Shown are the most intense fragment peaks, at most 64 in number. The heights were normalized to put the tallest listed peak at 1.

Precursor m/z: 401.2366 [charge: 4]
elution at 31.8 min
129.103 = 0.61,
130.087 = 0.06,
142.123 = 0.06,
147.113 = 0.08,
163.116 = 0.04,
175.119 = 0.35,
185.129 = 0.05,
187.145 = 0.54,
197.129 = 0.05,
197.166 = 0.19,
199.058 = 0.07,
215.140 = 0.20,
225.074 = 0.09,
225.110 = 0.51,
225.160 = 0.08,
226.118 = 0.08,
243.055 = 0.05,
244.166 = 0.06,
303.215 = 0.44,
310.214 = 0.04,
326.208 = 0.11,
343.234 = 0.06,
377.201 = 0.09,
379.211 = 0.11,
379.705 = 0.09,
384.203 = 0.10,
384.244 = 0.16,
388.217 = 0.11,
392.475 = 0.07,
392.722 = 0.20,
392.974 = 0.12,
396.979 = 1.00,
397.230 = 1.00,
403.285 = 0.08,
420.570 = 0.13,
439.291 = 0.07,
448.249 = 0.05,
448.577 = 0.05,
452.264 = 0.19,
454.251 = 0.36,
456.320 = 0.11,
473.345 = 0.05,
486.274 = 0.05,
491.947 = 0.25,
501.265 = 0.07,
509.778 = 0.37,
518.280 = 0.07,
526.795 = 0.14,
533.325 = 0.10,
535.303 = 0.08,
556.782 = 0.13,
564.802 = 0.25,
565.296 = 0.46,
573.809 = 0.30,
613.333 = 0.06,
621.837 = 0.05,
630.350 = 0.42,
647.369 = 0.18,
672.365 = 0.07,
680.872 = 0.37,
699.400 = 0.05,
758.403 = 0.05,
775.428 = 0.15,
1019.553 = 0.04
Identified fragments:
163.116: b3-H2O++
175.119: y1
187.145: internal-IT-CO
197.129: internal-IT-H2O
215.140: internal-IT
225.160: b2-NH3
303.215: y2
326.208: b3-NH3
343.234: b3
379.705: y6-NH3++
388.217: y6++
396.979: precursor-NH3++++
397.230: precursor-NH3++++ iso1
420.570: y10+++
439.291: b4-NH3
452.264: y7++
454.251: y11+++
456.320: b4
491.947: y12+++
501.265: y8-NH3++
509.778: y8++
526.795: b9-NH3++
533.325: y4
535.303: b9++
564.802: y9-H2O++
565.296: y9-NH3++
573.809: y9++
621.837: y10-NH3++
630.350: y10++
647.369: y5
672.365: y11-NH3++
680.872: y11++
699.400: b6
758.403: y6-NH3
775.428: y6
Peptide: KITLQDKQNMVKR (prob. 99%)
Elemental formula: C68H124N22O20S
Calculated mass: 1600.9083 Da
Precursor mass error: +5.6 ppm
From protein: Sorting nexin-9 (SNX9, Q9Y5X1)
Position in protein: 528-540
Species: Homo sapiens
Measured neutral mass: 1600.917 Da

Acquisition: Sample origin: Homo sapiens. MS/MS fragmentation: HCD.